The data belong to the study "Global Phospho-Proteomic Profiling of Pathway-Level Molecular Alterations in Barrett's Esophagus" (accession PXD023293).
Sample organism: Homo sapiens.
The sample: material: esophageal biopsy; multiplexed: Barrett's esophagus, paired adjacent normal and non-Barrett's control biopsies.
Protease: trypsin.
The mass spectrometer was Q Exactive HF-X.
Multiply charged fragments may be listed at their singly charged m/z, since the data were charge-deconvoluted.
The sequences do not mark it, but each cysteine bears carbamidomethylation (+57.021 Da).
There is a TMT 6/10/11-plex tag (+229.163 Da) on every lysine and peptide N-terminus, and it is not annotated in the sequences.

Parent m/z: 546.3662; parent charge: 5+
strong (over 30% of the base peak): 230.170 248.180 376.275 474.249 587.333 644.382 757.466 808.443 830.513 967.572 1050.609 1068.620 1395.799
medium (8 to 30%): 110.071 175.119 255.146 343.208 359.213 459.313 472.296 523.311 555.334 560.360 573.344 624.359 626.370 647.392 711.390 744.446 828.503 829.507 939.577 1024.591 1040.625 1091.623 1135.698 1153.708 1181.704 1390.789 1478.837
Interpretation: LTEAKPVDKVKLIK
Posterior probability: 55%
Measured neutral mass: 2726.795 Da
Matched peaks: {"intact tag": 230.170, "y1": 376.275, "b3-H2O": 555.334, "b3": 573.344, "b4-H2O": 626.370, "b4": 644.382}